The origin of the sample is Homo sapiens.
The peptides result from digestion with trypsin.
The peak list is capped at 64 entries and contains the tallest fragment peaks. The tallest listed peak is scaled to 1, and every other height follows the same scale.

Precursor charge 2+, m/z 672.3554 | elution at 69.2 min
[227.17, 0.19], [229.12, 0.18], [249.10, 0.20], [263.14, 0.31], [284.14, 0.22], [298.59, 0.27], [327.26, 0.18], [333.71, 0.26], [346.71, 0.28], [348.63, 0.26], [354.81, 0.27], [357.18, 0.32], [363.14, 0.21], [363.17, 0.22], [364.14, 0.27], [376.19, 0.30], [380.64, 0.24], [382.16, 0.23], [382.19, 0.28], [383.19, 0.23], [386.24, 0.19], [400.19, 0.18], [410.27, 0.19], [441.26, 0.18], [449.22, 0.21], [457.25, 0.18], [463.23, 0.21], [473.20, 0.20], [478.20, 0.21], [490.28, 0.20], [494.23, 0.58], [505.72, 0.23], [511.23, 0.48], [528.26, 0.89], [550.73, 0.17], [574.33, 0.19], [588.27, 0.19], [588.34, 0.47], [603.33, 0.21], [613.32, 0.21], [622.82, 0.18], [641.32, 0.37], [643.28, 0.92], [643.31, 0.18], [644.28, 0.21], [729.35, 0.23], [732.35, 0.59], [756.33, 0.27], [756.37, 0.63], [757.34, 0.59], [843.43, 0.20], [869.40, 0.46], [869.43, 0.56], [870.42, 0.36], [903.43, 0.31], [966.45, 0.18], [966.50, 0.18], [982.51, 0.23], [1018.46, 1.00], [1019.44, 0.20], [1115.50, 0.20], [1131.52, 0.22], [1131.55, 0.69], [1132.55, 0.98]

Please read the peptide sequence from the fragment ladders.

The neutral mass is 1342.696 Da for the 2+ precursor at m/z 672.3554.

y fragments, read from the C-terminus, starting with one water and one proton (19.018):
y2 263.14: +244.12 = a gap consistent with F + P, or L/I + M
y3 400.19: +137.05 = H
y4 528.26: +128.07 = Q
y5 643.28: +115.02 = D
y6 756.37: +113.09 = L/I
y7 903.43: +147.06 = F
y8 1018.46: +115.03 = D
y9 1131.55: +113.09 = L/I
What remains between the final y ion and the whole peptide (MH+)? 212.15 = a gap consistent with L/I + V

What the steps support is (212.15 Da)LDFLDQH(244.12 Da); they leave the rest open. Read L as L or I.

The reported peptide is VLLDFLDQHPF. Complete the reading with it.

- VL: calculated 212.152, observed 212.15
- PF: calculated 244.121, observed 244.12
Whole peptide: calculated 1342.692 Da, measured 1342.696.

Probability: 0.99
Ion assignments:
- 263.14: y2
- 376.19: internal LDF
- 382.19: y3-18
- 400.19: y3
- 494.23: internal LDQH
- 511.23: y4-17
- 528.26: y4
- 588.34: b5
- 622.82: y10(2+)
- 643.28: y5
- 756.37: y6
- 903.43: y7
- 1018.46: y8
- 1131.55: y9